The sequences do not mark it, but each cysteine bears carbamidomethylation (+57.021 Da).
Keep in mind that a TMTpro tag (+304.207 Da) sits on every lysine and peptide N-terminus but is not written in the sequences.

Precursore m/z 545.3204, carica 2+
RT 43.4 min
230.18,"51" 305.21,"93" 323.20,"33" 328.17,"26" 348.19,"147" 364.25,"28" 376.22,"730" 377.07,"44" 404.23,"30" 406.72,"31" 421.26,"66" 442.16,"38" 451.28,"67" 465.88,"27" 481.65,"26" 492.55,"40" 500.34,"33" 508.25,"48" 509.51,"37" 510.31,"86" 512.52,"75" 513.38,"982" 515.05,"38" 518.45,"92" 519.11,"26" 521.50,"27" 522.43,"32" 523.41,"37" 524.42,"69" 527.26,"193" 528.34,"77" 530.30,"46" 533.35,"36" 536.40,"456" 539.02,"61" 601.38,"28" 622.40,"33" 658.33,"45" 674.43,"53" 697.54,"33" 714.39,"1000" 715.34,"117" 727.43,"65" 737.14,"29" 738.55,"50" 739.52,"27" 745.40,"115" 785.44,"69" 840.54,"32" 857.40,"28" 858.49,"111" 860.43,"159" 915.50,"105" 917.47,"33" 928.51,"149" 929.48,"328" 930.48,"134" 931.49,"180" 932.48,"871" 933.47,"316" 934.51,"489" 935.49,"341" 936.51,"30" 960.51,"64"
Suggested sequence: APAGGSLGR
How sure: secure, 98%
Elemental formula: C40[13C]7H81N13[15N]2O14
Monoisotopic mass: 1088.6263 Da
Intensity explained: 36%
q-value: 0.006
Ions assigned: 328.17 = y_3-NH3, 348.19 = a_1, 376.22 = b_1, 377.07 = b_1 isotope, 527.26 = b_3-NH3, 536.40 = p-H2O++, 601.38 = b_4, 658.33 = b_5, 714.39 = y_8, 715.34 = y_8 isotope, 727.43 = b_6-H2O, 745.40 = b_6, 840.54 = b_7-H2O, 858.49 = b_7, 915.50 = b_8

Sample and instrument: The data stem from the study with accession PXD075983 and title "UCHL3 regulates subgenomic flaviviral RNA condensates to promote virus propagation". The sample material stems from Homo sapiens. Conditions of this sample: strain: HEK293; material: streptavidin pulldown of cell lysate; extract: biotinylated proteins (BASU proximity labelling, streptavidin enrichment); mixed conditions: ZIKV sfRNA-BoxB or control RNA motif, Zika virus or mock infection. The proteins had been digested by trypsin. Fragment spectra were generated by CID and measured on Q Exactive HF. MS2 resolution: low (0.5 m/z tolerance).